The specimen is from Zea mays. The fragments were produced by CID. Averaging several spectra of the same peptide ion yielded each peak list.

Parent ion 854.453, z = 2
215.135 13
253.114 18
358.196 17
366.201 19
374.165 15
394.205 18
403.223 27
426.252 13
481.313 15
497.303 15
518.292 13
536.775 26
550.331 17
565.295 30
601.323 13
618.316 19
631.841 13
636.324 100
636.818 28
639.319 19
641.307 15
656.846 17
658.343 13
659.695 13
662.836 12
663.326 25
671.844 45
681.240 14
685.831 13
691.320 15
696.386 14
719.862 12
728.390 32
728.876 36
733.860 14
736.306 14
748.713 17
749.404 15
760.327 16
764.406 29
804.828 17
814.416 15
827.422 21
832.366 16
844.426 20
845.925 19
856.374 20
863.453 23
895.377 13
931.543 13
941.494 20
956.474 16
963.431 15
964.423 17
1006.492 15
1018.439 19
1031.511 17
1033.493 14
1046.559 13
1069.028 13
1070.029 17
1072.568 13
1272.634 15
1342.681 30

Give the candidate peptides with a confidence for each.
LTTSPTLMNLAQALAY
Confidence in the match: 99%

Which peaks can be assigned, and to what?
m/z 253.114: y2
m/z 366.201: y3
m/z 565.295: y5
m/z 636.324: y6
m/z 749.404: y7
m/z 863.453: y8
m/z 215.135: b2
m/z 403.223: b4
m/z 601.323: b6
m/z 1072.568: b10
m/z 1342.681: b13
m/z 696.386: b7-18
m/z 827.422: b8-18
m/z 941.494: b9-18
m/z 845.925: prec-17(2+)

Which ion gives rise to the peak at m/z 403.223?
The peak at m/z 403.223 is b4: the first 4 residues (LTTS), charge 1+.

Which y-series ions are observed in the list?
y2, y3, y5, y6, y7 and y8.